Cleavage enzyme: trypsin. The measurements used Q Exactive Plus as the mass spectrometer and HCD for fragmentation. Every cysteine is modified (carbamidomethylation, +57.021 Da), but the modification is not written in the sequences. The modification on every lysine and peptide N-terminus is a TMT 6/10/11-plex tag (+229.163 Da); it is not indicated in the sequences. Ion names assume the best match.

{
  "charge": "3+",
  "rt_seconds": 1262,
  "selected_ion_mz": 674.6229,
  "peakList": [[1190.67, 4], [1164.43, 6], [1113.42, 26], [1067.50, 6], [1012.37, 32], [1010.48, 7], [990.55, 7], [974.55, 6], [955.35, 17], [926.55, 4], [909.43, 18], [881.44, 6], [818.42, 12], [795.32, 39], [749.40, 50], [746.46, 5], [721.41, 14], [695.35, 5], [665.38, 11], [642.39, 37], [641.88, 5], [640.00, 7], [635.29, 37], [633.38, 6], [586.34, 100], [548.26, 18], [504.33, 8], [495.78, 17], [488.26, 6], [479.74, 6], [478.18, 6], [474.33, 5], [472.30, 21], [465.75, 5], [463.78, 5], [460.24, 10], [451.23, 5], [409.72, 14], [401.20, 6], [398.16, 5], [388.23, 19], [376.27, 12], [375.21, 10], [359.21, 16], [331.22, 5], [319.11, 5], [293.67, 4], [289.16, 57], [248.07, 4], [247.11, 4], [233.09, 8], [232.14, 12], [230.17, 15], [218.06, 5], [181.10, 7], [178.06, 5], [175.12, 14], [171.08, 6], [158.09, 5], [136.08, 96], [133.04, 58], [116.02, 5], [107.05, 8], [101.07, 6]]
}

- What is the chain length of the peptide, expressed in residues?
  15 amino acid residues.

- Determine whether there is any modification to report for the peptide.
  No, none to report.

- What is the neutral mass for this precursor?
  2020.847 Da, where the mass equals 3 times (m/z − 1.00728).

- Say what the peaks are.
  y1 +R = 175.12 | y2 +G = 232.14 | y3 +G = 289.16 | y4 +V = 388.23 | y5 +C = 548.26 | y6 +S = 635.29 | y7 +C = 795.32 | y7^2 = 398.16 | y8 +C = 955.35 | y8^2 = 478.18 | y9 +G = 1012.37 | y10 +T = 1113.42 | b1 +E = 359.21 | b2 +I = 472.30 | b3 +N = 586.34 | b4 +Y = 749.40 | b5 +C = 909.43 | b6 +T = 1010.48 | b7 +G = 1067.50 | y1-NH3 = 158.09 | a1 = 331.22 | a4 = 721.41 | a5 = 881.44 | int. GC = 218.06 | int. CS = 248.07 | int. CTG = 319.11 | imm. C(cam) = 133.04 | imm. Y = 136.08 | whole tag = 230.17

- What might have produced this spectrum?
  EINYCTGCCSCVGGR
Probability: 99%

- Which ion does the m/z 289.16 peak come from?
  mz=289.16; ion=y3; description=the last 3 residues (GGR), charge 1+

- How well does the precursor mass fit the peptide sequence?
  The calculated m/z comes out at 674.6215, for an error of +2.1 ppm.

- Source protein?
  Flavodoxin family protein (E8L03_03160, A0ABX6NBL9), residues 45 to 59 (not unique: other genes encoding it, 1).